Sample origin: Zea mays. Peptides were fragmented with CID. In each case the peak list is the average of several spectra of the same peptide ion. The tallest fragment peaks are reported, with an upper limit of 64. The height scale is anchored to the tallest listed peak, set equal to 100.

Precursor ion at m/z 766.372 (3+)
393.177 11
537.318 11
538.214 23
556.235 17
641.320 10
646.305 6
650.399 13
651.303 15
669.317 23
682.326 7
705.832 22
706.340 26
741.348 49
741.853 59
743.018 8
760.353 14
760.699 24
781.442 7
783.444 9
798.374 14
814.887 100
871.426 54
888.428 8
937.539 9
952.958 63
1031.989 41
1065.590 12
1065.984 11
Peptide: AYGTYLFADDDGAGVMLKPHR
Reliability: 99%
Monoisotopic mass: 2296.0947 Da | Matched intensity: 93% | Backbone bonds with an ion: 11 of 20 | Residues whose order the peaks leave open: A1-Y2, G3-T4, G12-A13, G14-V15, K18-R21
Ion assignments: b4 (393.177) | y4 (537.318) | b5-18 (538.214) | b5 (556.235) | a6 (641.320) | y5 (650.399) | b6-18 (651.303) | b6 (669.317) | y13^2+ (705.832) | y13^2+ iso1 (706.340) | y14^2+ (741.348) | y14^2+ iso1 (741.853) | precursor-18^3+ (760.353) | precursor-17^3+ (760.699) | y6 (781.442) | b7-18 (798.374) | y15^2+ (814.887) | y16^2+ (871.426) | y8 (937.539) | y17^2+ (952.958) | y19^2+ (1031.989) | y10 (1065.590)